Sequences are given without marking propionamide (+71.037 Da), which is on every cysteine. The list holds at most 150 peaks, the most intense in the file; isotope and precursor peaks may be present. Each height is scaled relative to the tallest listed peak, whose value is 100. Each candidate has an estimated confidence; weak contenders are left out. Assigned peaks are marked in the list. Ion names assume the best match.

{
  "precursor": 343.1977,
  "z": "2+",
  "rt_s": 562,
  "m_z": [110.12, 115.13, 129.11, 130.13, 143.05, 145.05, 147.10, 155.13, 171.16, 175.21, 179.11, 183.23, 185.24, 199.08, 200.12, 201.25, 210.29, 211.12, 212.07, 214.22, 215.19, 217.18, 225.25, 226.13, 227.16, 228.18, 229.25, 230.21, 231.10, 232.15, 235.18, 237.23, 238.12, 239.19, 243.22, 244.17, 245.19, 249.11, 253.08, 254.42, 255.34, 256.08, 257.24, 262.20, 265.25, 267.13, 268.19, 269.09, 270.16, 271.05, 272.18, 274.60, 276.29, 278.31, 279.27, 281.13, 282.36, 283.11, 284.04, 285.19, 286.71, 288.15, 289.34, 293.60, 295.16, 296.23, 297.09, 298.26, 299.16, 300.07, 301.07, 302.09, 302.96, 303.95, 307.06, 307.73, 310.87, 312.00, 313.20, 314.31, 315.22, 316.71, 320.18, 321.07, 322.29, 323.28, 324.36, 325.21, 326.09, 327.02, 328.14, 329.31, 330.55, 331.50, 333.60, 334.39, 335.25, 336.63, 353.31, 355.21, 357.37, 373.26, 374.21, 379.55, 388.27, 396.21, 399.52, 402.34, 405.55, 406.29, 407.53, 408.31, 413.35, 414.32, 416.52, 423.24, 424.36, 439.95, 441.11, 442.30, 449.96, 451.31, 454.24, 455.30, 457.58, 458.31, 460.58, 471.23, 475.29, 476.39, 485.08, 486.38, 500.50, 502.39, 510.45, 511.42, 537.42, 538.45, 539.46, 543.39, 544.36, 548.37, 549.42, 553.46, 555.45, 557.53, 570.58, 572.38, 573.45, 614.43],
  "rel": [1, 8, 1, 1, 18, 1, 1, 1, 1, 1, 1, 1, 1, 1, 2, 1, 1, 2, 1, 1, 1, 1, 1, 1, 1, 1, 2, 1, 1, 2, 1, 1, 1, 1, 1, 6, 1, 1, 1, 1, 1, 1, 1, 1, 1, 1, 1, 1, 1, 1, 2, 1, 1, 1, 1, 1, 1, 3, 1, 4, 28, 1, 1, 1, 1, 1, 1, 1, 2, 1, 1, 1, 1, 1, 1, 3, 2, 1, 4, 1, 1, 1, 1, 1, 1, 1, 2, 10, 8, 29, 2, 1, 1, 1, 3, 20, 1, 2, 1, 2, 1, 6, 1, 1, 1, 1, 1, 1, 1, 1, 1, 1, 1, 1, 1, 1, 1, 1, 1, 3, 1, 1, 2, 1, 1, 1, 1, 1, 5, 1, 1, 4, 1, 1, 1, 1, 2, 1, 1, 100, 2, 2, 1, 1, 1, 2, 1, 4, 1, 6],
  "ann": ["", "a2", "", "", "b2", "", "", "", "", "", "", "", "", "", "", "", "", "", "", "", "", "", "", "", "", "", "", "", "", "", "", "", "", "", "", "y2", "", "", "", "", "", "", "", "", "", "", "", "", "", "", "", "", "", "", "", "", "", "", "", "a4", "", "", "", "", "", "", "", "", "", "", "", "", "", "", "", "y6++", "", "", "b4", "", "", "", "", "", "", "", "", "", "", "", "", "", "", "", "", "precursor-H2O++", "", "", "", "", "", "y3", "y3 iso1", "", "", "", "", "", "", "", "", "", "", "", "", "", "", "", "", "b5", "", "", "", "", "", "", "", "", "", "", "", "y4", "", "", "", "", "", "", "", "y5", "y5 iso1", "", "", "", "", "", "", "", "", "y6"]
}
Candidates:
* AAGIEPK, 99%
Modified residues: none
Precursor mass error: +0.3 ppm
Cleavages seen: 5 of 6
Order not fixed by the main ion series: P6-K7

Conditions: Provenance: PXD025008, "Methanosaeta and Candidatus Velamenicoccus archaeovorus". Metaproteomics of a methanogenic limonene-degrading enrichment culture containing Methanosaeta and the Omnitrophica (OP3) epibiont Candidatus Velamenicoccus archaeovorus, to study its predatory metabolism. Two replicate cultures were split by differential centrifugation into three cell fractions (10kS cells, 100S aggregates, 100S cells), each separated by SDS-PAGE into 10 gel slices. Enzyme: trypsin. MS/MS on LTQ Orbitrap Velos, fragmentation by CID. MS2 resolution: low (0.5 m/z tolerance).